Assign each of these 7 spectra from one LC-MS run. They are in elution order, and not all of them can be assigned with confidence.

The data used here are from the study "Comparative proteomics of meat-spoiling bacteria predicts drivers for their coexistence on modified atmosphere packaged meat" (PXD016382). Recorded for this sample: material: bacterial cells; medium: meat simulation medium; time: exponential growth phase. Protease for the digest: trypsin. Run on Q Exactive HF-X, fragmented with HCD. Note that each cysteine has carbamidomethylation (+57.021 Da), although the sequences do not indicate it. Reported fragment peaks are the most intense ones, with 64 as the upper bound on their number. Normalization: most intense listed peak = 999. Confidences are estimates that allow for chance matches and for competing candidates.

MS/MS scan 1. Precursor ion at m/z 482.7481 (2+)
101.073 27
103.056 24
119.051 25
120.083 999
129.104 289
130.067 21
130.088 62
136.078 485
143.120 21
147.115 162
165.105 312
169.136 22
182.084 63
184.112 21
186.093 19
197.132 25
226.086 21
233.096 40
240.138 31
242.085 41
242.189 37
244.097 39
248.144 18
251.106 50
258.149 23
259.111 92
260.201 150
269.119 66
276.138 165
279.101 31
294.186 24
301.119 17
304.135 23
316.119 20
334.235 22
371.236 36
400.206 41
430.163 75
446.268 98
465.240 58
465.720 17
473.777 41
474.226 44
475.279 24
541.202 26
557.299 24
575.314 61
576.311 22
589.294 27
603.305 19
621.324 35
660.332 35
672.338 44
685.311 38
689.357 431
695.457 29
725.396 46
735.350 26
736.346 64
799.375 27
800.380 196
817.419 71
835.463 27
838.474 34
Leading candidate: FQNEGELK (0.99)
Mods: none | Taxon: Brochothrix thermosphacta
Assigned peaks:
101.073 27 imm Q
103.056 24 ?
119.051 25 ?
120.083 999 imm F
129.104 289 y1-H2O
130.067 21 ?
130.088 62 y1-NH3
136.078 485 ?
143.120 21 ?
147.115 162 y1
165.105 312 ?
169.136 22 ?
182.084 63 ?
184.112 21 ?
186.093 19 ?
197.132 25 ?
226.086 21 int NE-H2O
233.096 40 ?
240.138 31 ?
242.085 41 ?
242.189 37 y2-H2O
244.097 39 int NE
248.144 18 a2
251.106 50 ?
258.149 23 ?
259.111 92 b2-NH3
260.201 150 y2
269.119 66 ?
276.138 165 b2
279.101 31 ?
294.186 24 ?
301.119 17 int NEG
304.135 23 ?
316.119 20 int EGE
334.235 22 ?
371.236 36 y3-H2O
400.206 41 y7-H2O++
430.163 75 int NEGE
446.268 98 y4
465.240 58 ?
465.720 17 ?
473.777 41 ?
474.226 44 ?
475.279 24 ?
541.202 26 ?
557.299 24 y5-H2O
575.314 61 y5
576.311 22 ?
589.294 27 ?
603.305 19 ?
621.324 35 ?
660.332 35 ?
672.338 44 ?
685.311 38 ?
689.357 431 y6
695.457 29 ?
725.396 46 ?
735.350 26 ?
736.346 64 ?
799.375 27 ?
800.380 196 ?
817.419 71 y7
835.463 27 ?
838.474 34 ?

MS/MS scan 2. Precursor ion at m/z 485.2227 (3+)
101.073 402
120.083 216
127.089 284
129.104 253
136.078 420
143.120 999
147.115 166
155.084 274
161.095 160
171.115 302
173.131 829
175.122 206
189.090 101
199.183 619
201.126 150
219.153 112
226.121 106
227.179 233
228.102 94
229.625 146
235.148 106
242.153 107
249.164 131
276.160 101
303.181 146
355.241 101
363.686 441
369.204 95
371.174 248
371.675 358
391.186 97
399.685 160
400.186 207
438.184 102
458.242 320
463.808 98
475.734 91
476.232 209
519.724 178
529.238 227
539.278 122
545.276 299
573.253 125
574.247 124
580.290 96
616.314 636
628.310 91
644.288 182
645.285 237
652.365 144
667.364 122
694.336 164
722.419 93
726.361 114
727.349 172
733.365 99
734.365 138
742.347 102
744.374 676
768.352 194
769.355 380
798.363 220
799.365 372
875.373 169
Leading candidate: GSTAVYSCVCGHR (0.90)
Mods: only the fixed ones | Taxon: Brochothrix thermosphacta
Assigned peaks:
101.073 402 ?
120.083 216 ?
127.089 284 ?
129.104 253 ?
136.078 420 imm Y
143.120 999 ?
147.115 166 ?
155.084 274 ?
161.095 160 ?
171.115 302 ?
173.131 829 ?
175.122 206 y1
189.090 101 ?
199.183 619 ?
201.126 150 ?
219.153 112 ?
226.121 106 ?
227.179 233 ?
228.102 94 b3-H2O
229.625 146 ?
235.148 106 ?
242.153 107 ?
249.164 131 ?
276.160 101 ?
303.181 146 ?
355.241 101 ?
363.686 441 ?
369.204 95 y3
371.174 248 ?
371.675 358 ?
391.186 97 ?
399.685 160 ?
400.186 207 ?
438.184 102 ?
458.242 320 ?
463.808 98 ?
475.734 91 ?
476.232 209 ?
519.724 178 y8++
529.238 227 y4
539.278 122 ?
545.276 299 ?
573.253 125 ?
574.247 124 ?
580.290 96 ?
616.314 636 ?
628.310 91 y5
644.288 182 ?
645.285 237 ?
652.365 144 ?
667.364 122 ?
694.336 164 ?
722.419 93 ?
726.361 114 ?
727.349 172 ?
733.365 99 ?
734.365 138 ?
742.347 102 ?
744.374 676 ?
768.352 194 ?
769.355 380 ?
798.363 220 ?
799.365 372 ?
875.373 169 y7

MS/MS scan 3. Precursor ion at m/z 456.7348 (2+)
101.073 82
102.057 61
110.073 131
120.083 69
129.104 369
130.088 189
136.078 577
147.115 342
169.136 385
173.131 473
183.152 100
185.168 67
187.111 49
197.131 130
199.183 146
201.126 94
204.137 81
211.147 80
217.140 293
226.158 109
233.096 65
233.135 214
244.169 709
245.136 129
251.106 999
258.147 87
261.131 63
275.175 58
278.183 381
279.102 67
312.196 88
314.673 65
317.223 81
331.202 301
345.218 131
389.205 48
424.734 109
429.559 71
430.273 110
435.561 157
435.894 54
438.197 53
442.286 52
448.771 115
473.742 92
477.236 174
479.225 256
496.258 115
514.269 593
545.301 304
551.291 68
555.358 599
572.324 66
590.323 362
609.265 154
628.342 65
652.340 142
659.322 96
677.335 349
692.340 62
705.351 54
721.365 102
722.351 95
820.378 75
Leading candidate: M(+15.99)LTFEQK (0.90)
Mods: oxidation on M1
Assigned peaks:
101.073 82 imm Q
102.057 61 imm E
110.073 131 ?
120.083 69 imm F
129.104 369 y1-H2O
130.088 189 y1-NH3
136.078 577 ?
147.115 342 y1
169.136 385 ?
173.131 473 ?
183.152 100 ?
185.168 67 ?
187.111 49 ?
197.131 130 b2-CH4SO
199.183 146 ?
201.126 94 ?
204.137 81 ?
211.147 80 ?
217.140 293 ?
226.158 109 ?
233.096 65 ?
233.135 214 a2
244.169 709 ?
245.136 129 ?
251.106 999 ?
258.147 87 y2-NH3
261.131 63 b2
275.175 58 y2
278.183 381 ?
279.102 67 ?
312.196 88 ?
314.673 65 ?
317.223 81 ?
331.202 301 ?
345.218 131 ?
389.205 48 ?
424.734 109 precursor-CH4SO++
429.559 71 ?
430.273 110 ?
435.561 157 ?
435.894 54 ?
438.197 53 ?
442.286 52 ?
448.771 115 ?
473.742 92 ?
477.236 174 ?
479.225 256 ?
496.258 115 ?
514.269 593 ?
545.301 304 ?
551.291 68 y4
555.358 599 ?
572.324 66 ?
590.323 362 ?
609.265 154 ?
628.342 65 ?
652.340 142 y5
659.322 96 ?
677.335 349 ?
692.340 62 ?
705.351 54 ?
721.365 102 ?
722.351 95 ?
820.378 75 ?
Probable co-eluting peptide: ERLDYM(+15.99)DVSPK (3+), giving y2 244.169, y3 331.202, y4 430.273, b4 514.269, y5 545.301, b5 677.335, y6 692.340

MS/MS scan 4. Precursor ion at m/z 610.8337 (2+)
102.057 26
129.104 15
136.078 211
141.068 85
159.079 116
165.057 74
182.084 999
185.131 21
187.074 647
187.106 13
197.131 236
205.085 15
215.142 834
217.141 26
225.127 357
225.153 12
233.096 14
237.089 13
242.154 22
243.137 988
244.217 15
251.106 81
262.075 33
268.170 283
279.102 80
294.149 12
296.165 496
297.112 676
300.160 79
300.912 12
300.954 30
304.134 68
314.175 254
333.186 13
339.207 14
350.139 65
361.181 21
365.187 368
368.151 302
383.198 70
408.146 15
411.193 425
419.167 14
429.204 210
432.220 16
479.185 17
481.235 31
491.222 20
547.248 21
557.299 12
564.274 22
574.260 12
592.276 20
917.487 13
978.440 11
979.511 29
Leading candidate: IQWVHPTPDK (0.60)
Assigned peaks:
102.057 26 ?
129.104 15 y1-H2O
136.078 211 ?
141.068 85 ?
159.079 116 ?
165.057 74 ?
182.084 999 ?
185.131 21 ?
187.074 647 ?
187.106 13 ?
197.131 236 ?
205.085 15 ?
215.142 834 ?
217.141 26 ?
225.127 357 b2-NH3
225.153 12 ?
233.096 14 ?
237.089 13 ?
242.154 22 b2
243.137 988 ?
244.217 15 ?
251.106 81 ?
262.075 33 ?
268.170 283 ?
279.102 80 ?
294.149 12 ?
296.165 496 ?
297.112 676 ?
300.160 79 ?
300.912 12 ?
300.954 30 ?
304.134 68 ?
314.175 254 ?
333.186 13 ?
339.207 14 ?
350.139 65 ?
361.181 21 ?
365.187 368 ?
368.151 302 ?
383.198 70 ?
408.146 15 ?
411.193 425 ?
419.167 14 ?
429.204 210 ?
432.220 16 ?
479.185 17 ?
481.235 31 ?
491.222 20 ?
547.248 21 ?
557.299 12 y5
564.274 22 ?
574.260 12 ?
592.276 20 ?
917.487 13 ?
978.440 11 ?
979.511 29 y8

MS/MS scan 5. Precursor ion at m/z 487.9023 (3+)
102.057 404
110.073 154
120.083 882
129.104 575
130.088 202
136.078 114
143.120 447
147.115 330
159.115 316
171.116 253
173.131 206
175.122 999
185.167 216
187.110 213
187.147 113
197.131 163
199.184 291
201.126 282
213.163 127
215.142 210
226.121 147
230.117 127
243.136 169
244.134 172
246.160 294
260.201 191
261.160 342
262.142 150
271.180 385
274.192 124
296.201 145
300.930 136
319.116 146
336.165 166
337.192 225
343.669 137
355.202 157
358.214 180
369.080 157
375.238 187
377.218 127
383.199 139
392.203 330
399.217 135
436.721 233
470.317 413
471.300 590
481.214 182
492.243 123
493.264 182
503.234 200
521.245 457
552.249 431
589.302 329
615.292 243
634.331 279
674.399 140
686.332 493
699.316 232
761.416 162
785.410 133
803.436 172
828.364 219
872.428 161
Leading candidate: VDHEAFEIEMNK (0.99)
Mods: none | Taxon: Brochothrix thermosphacta
Assigned peaks:
102.057 404 imm E
110.073 154 imm H
120.083 882 imm F
129.104 575 y1-H2O
130.088 202 y1-NH3
136.078 114 ?
143.120 447 ?
147.115 330 y1
159.115 316 ?
171.116 253 ?
173.131 206 ?
175.122 999 ?
185.167 216 ?
187.110 213 a2
187.147 113 ?
197.131 163 ?
199.184 291 ?
201.126 282 ?
213.163 127 ?
215.142 210 ?
226.121 147 ?
230.117 127 ?
243.136 169 ?
244.134 172 y2-NH3
246.160 294 ?
260.201 191 ?
261.160 342 y2
262.142 150 ?
271.180 385 ?
274.192 124 ?
296.201 145 ?
300.930 136 ?
319.116 146 ?
336.165 166 ?
337.192 225 ?
343.669 137 ?
355.202 157 ?
358.214 180 ?
369.080 157 ?
375.238 187 ?
377.218 127 ?
383.199 139 ?
392.203 330 y3
399.217 135 ?
436.721 233 ?
470.317 413 ?
471.300 590 ?
481.214 182 b4
492.243 123 ?
493.264 182 ?
503.234 200 y4-H2O
521.245 457 y4
552.249 431 b5
589.302 329 ?
615.292 243 y10-H2O++
634.331 279 y5
674.399 140 ?
686.332 493 ?
699.316 232 b6
761.416 162 ?
785.410 133 ?
803.436 172 ?
828.364 219 b7
872.428 161 ?

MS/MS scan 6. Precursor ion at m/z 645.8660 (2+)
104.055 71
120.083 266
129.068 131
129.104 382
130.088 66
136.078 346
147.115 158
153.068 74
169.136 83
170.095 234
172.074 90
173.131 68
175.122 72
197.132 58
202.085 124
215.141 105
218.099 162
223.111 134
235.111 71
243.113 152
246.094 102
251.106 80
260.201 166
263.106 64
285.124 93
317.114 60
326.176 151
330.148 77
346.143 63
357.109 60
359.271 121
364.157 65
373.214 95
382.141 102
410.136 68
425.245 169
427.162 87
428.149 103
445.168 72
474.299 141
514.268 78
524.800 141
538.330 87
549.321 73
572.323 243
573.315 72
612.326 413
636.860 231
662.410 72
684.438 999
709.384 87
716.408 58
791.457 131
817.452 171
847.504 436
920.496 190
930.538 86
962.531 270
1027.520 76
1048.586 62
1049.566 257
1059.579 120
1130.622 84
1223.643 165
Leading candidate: ELKEELFNLR (0.99)
Mods: none | Taxon: Brochothrix thermosphacta
Assigned peaks:
104.055 71 ?
120.083 266 imm F
129.068 131 ?
129.104 382 ?
130.088 66 ?
136.078 346 ?
147.115 158 ?
153.068 74 ?
169.136 83 ?
170.095 234 ?
172.074 90 ?
173.131 68 ?
175.122 72 y1
197.132 58 ?
202.085 124 ?
215.141 105 a2
218.099 162 ?
223.111 134 ?
235.111 71 ?
243.113 152 ?
246.094 102 ?
251.106 80 ?
260.201 166 ?
263.106 64 ?
285.124 93 ?
317.114 60 ?
326.176 151 ?
330.148 77 ?
346.143 63 ?
357.109 60 ?
359.271 121 ?
364.157 65 ?
373.214 95 ?
382.141 102 ?
410.136 68 ?
425.245 169 ?
427.162 87 ?
428.149 103 ?
445.168 72 ?
474.299 141 ?
514.268 78 ?
524.800 141 y8++
538.330 87 ?
549.321 73 y4
572.323 243 ?
573.315 72 ?
612.326 413 ?
636.860 231 precursor-H2O++
662.410 72 y5
684.438 999 ?
709.384 87 ?
716.408 58 ?
791.457 131 y6
817.452 171 ?
847.504 436 ?
920.496 190 y7
930.538 86 ?
962.531 270 ?
1027.520 76 ?
1048.586 62 y8
1049.566 257 ?
1059.579 120 ?
1130.622 84 ?
1223.643 165 ?

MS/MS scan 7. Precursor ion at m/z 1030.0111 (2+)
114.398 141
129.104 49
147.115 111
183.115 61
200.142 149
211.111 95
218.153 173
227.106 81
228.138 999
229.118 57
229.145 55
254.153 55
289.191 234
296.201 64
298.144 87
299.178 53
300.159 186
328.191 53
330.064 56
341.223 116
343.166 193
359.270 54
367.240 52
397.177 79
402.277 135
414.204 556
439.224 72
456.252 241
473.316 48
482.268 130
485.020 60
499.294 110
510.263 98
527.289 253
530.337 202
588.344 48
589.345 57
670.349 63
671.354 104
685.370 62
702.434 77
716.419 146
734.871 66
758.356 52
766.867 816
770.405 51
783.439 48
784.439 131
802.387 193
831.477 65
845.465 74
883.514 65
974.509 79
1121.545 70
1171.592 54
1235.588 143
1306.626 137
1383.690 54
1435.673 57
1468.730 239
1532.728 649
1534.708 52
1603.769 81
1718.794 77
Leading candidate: LNIDAPEANM(+15.99)EEWGALAAK (0.99)
Mods: oxidation on M10 | Taxon: Brochothrix thermosphacta
Assigned peaks:
114.398 141 ?
129.104 49 y1-H2O
147.115 111 y1
183.115 61 ?
200.142 149 a2
211.111 95 b2-NH3
218.153 173 y2
227.106 81 int PE
228.138 999 b2
229.118 57 ?
229.145 55 ?
254.153 55 ?
289.191 234 y3
296.201 64 ?
298.144 87 int APE
299.178 53 ?
300.159 186 int IDA
328.191 53 ?
330.064 56 ?
341.223 116 b3
343.166 193 int NID
359.270 54 ?
367.240 52 ?
397.177 79 ?
402.277 135 y4
414.204 556 int NIDA
439.224 72 b4-NH3
456.252 241 b4
473.316 48 y5
482.268 130 ?
485.020 60 ?
499.294 110 a5
510.263 98 b5-NH3
527.289 253 b5
530.337 202 y6
588.344 48 ?
589.345 57 ?
670.349 63 ?
671.354 104 ?
685.370 62 ?
702.434 77 ?
716.419 146 y7
734.871 66 y14-CH4SO++
758.356 52 y14-NH3++
766.867 816 y14++
770.405 51 ?
783.439 48 ?
784.439 131 ?
802.387 193 y15++
831.477 65 ?
845.465 74 y8
883.514 65 ?
974.509 79 y9
1121.545 70 y10
1171.592 54 y11-CH4SO
1235.588 143 y11
1306.626 137 y12
1383.690 54 ?
1435.673 57 y13
1468.730 239 y14-CH4SO
1532.728 649 y14
1534.708 52 ?
1603.769 81 y15
1718.794 77 y16